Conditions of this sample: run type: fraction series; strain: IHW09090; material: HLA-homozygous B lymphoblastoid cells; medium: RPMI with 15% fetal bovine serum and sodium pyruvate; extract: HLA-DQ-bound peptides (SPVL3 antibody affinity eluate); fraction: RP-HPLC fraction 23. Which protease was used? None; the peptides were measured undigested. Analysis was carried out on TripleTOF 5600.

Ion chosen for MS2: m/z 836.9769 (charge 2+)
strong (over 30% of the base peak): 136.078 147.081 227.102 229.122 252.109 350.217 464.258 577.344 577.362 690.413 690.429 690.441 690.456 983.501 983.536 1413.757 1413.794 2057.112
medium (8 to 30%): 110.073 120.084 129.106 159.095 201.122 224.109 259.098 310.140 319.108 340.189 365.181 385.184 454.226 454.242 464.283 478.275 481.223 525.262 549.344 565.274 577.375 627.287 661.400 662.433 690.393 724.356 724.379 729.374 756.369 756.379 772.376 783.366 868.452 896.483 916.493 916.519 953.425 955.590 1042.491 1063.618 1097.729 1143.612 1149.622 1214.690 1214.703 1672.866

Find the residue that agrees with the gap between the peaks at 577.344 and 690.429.
The match is leucine or isoleucine (L/I): gap 113.085, residue mass 113.084.

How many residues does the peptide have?
Number of residues: 15.

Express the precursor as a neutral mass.
It comes to 1671.939 Da, via (m/z − 1.00728) × 2.

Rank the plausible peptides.
LVHNIIPEINAQALQ
Confidence: 99%

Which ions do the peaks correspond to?
* 110.073 = imm(H)
* 350.217 = b3
* 385.184 = int(NAQA)
* 454.226 = int(PEIN)
* 464.258 = b4
* 478.275 = int(HNII)
* 525.262 = int(PEINA)
* 577.344 = b5
* 662.433 = a6
* 690.429 = b6
* 868.452 = y8-H2O
* 916.519 = b8
* 983.501 = y9
* 1214.690 = b11
* 1413.794 = b13

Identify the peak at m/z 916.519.
m/z 916.519 is assigned as b8, that is, the first 8 residues (LVHNIIPE), charge 1+.

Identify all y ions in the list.
y9.

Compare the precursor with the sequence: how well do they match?
Theoretical m/z = 836.9727, thus error = +5.0 ppm.